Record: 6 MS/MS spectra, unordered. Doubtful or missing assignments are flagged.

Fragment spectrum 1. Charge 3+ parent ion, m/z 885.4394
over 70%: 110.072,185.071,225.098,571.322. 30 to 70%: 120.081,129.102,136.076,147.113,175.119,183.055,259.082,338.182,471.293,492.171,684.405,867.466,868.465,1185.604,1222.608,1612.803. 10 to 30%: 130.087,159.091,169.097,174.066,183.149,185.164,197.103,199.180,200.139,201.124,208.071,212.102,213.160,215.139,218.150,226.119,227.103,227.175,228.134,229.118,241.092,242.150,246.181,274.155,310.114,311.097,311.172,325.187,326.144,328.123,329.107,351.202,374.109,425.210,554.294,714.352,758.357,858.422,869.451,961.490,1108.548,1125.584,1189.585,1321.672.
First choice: SHLLNIM[Oxidation]DTPGHVNFSDEVTAALR as its M+1 isotope
Conf.: 90%
Mods: oxidation on M7
Theoretical neutral mass: 2652.2966 Da
Explained intensity: 28%
Peak identities: immonium H 110.072; immonium F 120.081; y1 175.119; a2 197.103; b2 225.098; b5-H2O++ 274.155; b3 338.182; y9 961.490; y10 1108.548; y11 1222.608; y12 1321.672; y15 1612.803

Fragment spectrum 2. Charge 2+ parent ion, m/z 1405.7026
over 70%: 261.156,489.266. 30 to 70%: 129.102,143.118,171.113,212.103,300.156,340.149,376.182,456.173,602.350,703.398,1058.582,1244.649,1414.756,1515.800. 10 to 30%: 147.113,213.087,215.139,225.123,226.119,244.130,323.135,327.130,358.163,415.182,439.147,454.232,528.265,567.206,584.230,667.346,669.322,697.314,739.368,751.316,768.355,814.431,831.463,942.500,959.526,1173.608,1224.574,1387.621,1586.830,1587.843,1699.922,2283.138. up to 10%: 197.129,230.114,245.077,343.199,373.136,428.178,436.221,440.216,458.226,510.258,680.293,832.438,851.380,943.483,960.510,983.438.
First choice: GLELDPNN[Deamidated]EQLATGLADVQQTIIDNK
Conf.: 55%
Not ruled out: GLELDPN[Deamidated]NEQLATGLADVQQTIIDNK 30%
Peak identities (first sequence): y1-H2O 129.102; a2 143.118; y1 147.113; b2 171.113; int(TI-H2O) 197.129; int(PN) 212.103; int(DP) 213.087; int(TI) 215.139; int(QT) 230.114; y2-NH3 244.130; int(N[Deamidated]E) 245.077; y2 261.156; b3 300.156; int(DPN) 327.130; int(ELD-H2O) 340.149; int(QTI) 343.199; int(ELD) 358.163; int(N[Deamidated]EQ) 373.136; y3 376.182; int(LDPN) 440.216; int(PNN[Deamidated]E) 456.173; y4 489.266; b5-H2O 510.258; b5 528.265; int(PNN[Deamidated]EQ) 584.230; y5 602.350; int(PNN[Deamidated]EQL) 697.314; y6 703.398; b7 739.368; y7-NH3 814.431; y7 831.463; y8-NH3 942.500; y8 959.526; b9 983.438; y9 1058.582; y10 1173.608; b11 1224.574; y11 1244.649; y13 1414.756; y14 1515.800; y15 1586.830; y15 isotope 1587.843; y16 1699.922; y21 2283.138

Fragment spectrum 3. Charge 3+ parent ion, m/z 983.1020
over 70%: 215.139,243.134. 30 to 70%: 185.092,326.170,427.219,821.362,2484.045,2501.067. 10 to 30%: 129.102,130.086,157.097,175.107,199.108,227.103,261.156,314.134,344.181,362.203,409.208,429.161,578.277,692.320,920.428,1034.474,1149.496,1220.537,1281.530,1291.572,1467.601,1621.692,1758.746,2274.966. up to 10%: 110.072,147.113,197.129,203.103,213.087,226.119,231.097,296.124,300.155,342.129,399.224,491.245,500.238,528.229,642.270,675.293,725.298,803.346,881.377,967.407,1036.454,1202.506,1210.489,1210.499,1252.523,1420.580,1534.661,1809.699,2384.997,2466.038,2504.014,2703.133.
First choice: LETTPESDVNTHSNEAADNVENSETNK as its M+2 isotope
Conf.: 99%
Mods: none
Theoretical neutral mass: 2944.2806 Da
Explained intensity: 86%
Peak identities: immonium H 110.072; y1-H2O 129.102; y1-NH3 130.086; y1 147.113; int(TT-CO) 175.107; int(TT-H2O) 185.092; int(TP) 199.108; int(TT) 203.103; int(ET-H2O) 213.087; a2 215.139; int(PE) 227.103; int(ET) 231.097; b2 243.134; y2 261.156; int(PES-H2O) 296.124; int(TTP) 300.155; int(PES) 314.134; b3-H2O 326.170; b3 344.181; y3 362.203; b4-H2O 427.219; int(PESD) 429.161; y4 491.245; int(PESDV) 528.229; y5 578.277; int(PESDVN) 642.270; y6-NH3 675.293; y6 692.320; y7-H2O 803.346; y7 821.362; y8 920.428; y9 1034.474; y10 1149.496; y22++ 1202.506; y11 1220.537; y12 1291.572; y14 1534.661; y15 1621.692; y16 1758.746; y21 2274.966; y23-NH3 2484.045; y23 2501.067; y25 2703.133

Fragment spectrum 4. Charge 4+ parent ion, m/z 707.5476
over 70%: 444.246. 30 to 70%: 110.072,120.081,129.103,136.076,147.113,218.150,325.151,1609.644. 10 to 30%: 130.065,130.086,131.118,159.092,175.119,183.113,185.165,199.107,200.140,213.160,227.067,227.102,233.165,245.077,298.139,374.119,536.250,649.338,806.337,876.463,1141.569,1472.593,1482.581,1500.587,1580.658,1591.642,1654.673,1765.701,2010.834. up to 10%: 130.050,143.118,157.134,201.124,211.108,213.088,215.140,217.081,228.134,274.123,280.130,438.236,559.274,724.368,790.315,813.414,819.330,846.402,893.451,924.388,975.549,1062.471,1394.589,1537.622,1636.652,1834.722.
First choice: S[Phospho]DEYFYGVTLSASHQSETWDPEAK
Conf.: 45%
Not ruled out: SDEYFY[Phospho]GVTLSASHQSETWDPEAK 10%; SDEY[Phospho]FYGVTLSASHQSETWDPEAK 10%; SDEYFYGVTLS[Phospho]ASHQSETWDPEAK 10%
Peak identities (first sequence): immonium H 110.072; immonium F 120.081; y1-H2O 129.103; y1-NH3 130.086; immonium Y 136.076; y1 147.113; immonium W 159.092; y2-H2O 200.140; y2-NH3 201.124; y2 218.150; int(PEA-H2O) 280.130; int(PEA) 298.139; y4 444.246; y5 559.274; b14++ 819.330; y7 846.402; y9 1062.471; a13 1472.593; b13-H2O 1482.581; b13 1500.587; b15 1765.701; b16-H2O 1834.722

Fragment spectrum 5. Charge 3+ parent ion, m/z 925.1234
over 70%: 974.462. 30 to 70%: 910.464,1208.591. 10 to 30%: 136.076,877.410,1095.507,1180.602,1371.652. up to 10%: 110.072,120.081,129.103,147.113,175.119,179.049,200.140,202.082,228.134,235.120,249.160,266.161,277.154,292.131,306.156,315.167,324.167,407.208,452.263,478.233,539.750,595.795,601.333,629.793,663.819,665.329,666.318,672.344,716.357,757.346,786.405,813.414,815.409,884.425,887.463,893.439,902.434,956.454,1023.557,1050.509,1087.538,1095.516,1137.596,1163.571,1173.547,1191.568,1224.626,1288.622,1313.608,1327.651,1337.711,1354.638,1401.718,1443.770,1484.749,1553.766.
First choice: VSHKPDTESNLYISNLPPDM[Oxidation]TLER as its M+1 isotope
Conf.: 90%
Mods: oxidation on M20
Theoretical neutral mass: 2771.3436 Da
Explained intensity: 81%
Peak identities: immonium H 110.072; immonium Y 136.076; y1 175.119; int(NL-CO) 200.140; int(SN) 202.082; int(NL) 228.134; int(LY-CO) 249.160; int(HK) 266.161; int(LY) 277.154; b3-H2O 306.156; int(SNL) 315.167; b3 324.167; b4 452.263; int(SNLY) 478.233; b10-NH3++ 539.750; b11-H2O++ 595.795; y5-CH4SO 601.333; y5 665.329; y6-CH4SO 716.357; y7-CH4SO 813.414; y7 877.410; y8-CH4SO 910.464; y8-H2O 956.454; y8 974.462; y9 1087.538; b10 1095.507; y10-CH4SO 1137.596; a11 1180.602; b11-NH3 1191.568; b11 1208.591; y11-CH4SO 1224.626; y11 1288.622; y12-CH4SO 1337.711; b12-NH3 1354.638; b12 1371.652; y12 1401.718; b13 1484.749; b14-H2O 1553.766

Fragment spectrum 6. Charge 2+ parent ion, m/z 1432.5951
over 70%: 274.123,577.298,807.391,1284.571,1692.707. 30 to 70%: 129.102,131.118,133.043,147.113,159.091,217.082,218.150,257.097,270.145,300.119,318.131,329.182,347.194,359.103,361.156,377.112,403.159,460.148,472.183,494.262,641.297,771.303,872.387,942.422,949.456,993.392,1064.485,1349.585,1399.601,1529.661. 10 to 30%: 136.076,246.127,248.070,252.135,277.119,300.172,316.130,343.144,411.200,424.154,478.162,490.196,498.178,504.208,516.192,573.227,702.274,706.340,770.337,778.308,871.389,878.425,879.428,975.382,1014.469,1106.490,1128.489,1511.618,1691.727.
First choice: LC[Carbamidomethyl]SETSEWLYEDGYDAATEM[Oxidation]FEAK as its M+3 isotope
Conf.: 99%
Mods: carbamidomethylation on C2 and oxidation on M20
Theoretical neutral mass: 2860.1732 Da
Explained intensity: 69%
Peak identities: y1-H2O 129.102; immonium C(cam) 133.043; immonium Y 136.076; y1 147.113; immonium W 159.091; y2 218.150; a2 246.127; b2 274.123; int(SET-H2O) 300.119; int(SET) 318.131; y3-H2O 329.182; b3-H2O 343.144; y3 347.194; int(C[Carbamidomethyl]SE-H2O) 359.103; b3 361.156; int(C[Carbamidomethyl]SE) 377.112; int(SEW) 403.159; int(EM[Oxidation]F) 424.154; b4-H2O 472.183; int(C[Carbamidomethyl]SET) 478.162; b4 490.196; y4 494.262; int(TSEW) 504.208; b5-H2O 573.227; y5-CH4SO 577.298; y5 641.297; y6-CH4SO 706.340; y6 770.337; y7-CH4SO 807.391; y7 871.389; y7 isotope 872.387; y8-CH4SO 878.425; y8-CH4SO isotope 879.428; y8 942.422; b8-H2O 975.382; b8 993.392; y10-CH4SO 1064.485; b9 1106.490; y10 1128.489; y12-CH4SO 1284.571; y13-CH4SO 1399.601

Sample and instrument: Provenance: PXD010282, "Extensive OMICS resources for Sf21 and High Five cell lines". The study covers Spodoptera frugiperda and Trichoplusia ni. enzyme=trypsin. The software merged each recognised isotope cluster into one peak at charge 1.